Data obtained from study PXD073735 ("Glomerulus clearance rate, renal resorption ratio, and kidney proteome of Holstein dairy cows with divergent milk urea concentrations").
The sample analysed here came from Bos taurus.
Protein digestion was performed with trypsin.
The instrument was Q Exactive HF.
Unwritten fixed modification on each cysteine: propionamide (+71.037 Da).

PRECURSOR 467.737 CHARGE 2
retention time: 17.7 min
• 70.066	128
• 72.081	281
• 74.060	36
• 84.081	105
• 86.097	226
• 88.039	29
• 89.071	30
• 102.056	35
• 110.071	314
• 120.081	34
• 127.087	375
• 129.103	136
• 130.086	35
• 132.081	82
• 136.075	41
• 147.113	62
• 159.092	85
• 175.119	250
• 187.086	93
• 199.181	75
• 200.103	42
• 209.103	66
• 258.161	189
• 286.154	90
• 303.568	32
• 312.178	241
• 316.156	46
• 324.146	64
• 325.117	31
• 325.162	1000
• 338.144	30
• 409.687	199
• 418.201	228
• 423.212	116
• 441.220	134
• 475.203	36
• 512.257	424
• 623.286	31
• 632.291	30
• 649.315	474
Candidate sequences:
1. VWHAEHR (prob. 99%)
Mods: none; Formula: C42H59N15O10; Cleavages seen: 6 of 6; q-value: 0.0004; Protein match: Ezrin (EZR, P31976); Protein's organism: Bos taurus; Order not shown by the fragments: none
Peak labels:
72.081,immonium V
102.056,immonium E
110.071,immonium H
159.092,immonium W
175.119,y1
209.103,internal HA
258.161,a2
286.154,b2
312.178,y2
316.156,y5-H2O++
324.146,internal WH
325.162,y5++
338.144,internal HAE
409.687,y6-NH3++
418.201,y6++
423.212,b3
441.220,y3
475.203,internal HAEH
512.257,y4
623.286,b5
632.291,y5-NH3
649.315,y5